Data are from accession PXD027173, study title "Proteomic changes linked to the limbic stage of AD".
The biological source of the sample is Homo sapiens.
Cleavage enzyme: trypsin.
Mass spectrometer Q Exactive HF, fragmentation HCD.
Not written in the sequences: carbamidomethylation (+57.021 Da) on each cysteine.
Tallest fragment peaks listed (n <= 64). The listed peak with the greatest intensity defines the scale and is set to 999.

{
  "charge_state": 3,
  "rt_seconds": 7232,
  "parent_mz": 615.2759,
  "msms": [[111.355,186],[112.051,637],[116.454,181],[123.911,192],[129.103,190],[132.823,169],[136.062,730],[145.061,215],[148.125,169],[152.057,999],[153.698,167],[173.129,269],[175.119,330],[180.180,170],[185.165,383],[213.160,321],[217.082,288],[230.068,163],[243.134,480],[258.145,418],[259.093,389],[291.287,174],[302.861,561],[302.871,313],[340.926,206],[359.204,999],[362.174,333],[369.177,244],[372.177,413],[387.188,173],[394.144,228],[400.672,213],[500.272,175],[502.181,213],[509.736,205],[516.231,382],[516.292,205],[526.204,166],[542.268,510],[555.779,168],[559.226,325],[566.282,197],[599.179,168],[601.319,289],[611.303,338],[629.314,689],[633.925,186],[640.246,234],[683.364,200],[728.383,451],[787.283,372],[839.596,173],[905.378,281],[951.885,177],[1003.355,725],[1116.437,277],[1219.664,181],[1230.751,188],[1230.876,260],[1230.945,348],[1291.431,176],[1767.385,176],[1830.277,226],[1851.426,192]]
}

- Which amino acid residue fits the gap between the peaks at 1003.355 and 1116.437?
  Gap of 113.082 observed, consistent with residue mass 113.084 for leucine or isoleucine (L/I).

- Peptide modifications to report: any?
  Yes, specifically oxidation on M11 and phosphorylation on S13.

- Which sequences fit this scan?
  #1 SGLEELVLSEM[Oxidation]NS[Phospho]PSR, probability 99%

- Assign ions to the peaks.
  145.061 is b2 | 175.119 is y1 | 258.145 is b3 | 359.204 is y3 | 369.177 is b4-H2O | 372.177 is internal LEE | 387.188 is b4 | 394.144 is y6²⁺ | 502.181 is y8²⁺ | 509.736 is y9-H3PO4²⁺ | 516.231 is b5 | 526.204 is y4 | 542.268 is y5-H3PO4 | 601.319 is a6 | 611.303 is b6-H2O | 629.314 is b6 | 640.246 is y5 | 728.383 is b7 | 787.283 is y6 | 905.378 is y8-H3PO4 | 1003.355 is y8 | 1116.437 is y9